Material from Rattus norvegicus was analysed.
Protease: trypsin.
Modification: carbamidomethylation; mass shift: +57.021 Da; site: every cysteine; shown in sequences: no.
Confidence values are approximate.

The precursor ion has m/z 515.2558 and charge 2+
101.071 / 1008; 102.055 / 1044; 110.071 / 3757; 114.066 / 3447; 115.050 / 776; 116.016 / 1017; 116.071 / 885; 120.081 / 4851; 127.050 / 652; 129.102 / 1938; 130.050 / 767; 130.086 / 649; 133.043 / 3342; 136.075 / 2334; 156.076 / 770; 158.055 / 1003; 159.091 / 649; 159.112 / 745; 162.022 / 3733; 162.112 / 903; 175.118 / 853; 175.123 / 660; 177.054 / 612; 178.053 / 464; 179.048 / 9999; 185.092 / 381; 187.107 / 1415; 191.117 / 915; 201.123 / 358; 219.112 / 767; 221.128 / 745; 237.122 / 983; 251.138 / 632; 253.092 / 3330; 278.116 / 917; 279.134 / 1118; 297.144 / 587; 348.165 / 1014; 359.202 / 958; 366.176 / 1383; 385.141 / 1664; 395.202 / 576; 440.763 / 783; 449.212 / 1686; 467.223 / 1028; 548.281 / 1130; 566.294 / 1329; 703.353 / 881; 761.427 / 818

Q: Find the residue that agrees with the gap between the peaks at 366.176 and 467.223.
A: The gap equals 101.047 and corresponds to threonine (T), which has a residue mass of 101.048.

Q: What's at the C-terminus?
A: That is cysteine (C).

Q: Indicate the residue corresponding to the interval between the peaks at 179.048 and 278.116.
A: The residue mass of valine (V) is 99.068, which matches the gap of 99.068.

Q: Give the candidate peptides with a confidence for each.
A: HDITVVSVC
Estimated confidence: 99%
Alternatives: -

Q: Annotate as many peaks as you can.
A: imm(H) at 110.071, imm(C(cam)) at 133.043, y(1) at 179.048, b(2) at 253.092, y(2) at 278.116, b(3)-H2O at 348.165, b(3) at 366.176, b(4)-H2O at 449.212, b(4) at 467.223, b(5)-H2O at 548.281, b(5) at 566.294

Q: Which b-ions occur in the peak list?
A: b2, b3, b4 and b5.

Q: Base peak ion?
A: The ion at m/z 179.048 is y(1), corresponding to the last residue (C), charge 1+.

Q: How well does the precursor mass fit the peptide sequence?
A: Compared with the calculated m/z (515.2553), the error amounts to +0.9 ppm.